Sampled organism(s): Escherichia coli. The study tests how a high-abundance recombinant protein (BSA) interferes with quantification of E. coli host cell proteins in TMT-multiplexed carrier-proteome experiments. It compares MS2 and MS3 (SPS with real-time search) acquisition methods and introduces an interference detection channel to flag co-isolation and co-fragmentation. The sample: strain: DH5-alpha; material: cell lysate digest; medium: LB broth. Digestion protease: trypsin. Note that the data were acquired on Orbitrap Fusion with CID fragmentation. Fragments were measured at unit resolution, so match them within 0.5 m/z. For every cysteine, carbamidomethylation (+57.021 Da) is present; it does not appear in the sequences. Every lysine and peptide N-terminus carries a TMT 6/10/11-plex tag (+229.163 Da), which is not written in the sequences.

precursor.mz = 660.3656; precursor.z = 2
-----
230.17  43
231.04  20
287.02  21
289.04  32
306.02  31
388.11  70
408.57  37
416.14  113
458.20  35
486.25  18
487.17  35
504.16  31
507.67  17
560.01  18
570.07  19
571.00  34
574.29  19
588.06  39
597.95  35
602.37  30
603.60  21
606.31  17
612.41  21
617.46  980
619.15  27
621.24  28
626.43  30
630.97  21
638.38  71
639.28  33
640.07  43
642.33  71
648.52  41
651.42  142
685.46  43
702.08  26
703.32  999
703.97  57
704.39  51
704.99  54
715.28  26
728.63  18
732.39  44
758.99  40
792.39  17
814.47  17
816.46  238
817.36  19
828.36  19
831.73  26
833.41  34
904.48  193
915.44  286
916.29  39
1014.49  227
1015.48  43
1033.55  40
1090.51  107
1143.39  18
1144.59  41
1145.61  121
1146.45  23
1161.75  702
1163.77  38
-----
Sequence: GEATDIVVMR 99%
Mods: only the fixed ones; Share of listed intensity explained: 63%; Observed mass: 1318.717 Da; Cleavage: one end was not made by the enzyme; Residues whose order the peaks leave open: none
Fragment assignments: 703.32: b5+, 617.46: y5+, 915.44: b7+, 816.46: b6+, 1014.49: b8+, 904.48: y8+, 651.42: precursor-H2O++, 1145.61: b9+, 416.14: b2+, 732.39: y6+, 685.46: b5-H2O+, 1033.55: y9+, 916.29: b7+ isotope, 833.41: y7+, 289.04: y2-NH3+, 504.16: y4+, 306.02: y2+, 715.28: y6-NH3+, 1146.45: b9+ isotope, 817.36: b6+ isotope, 486.25: y4-H2O+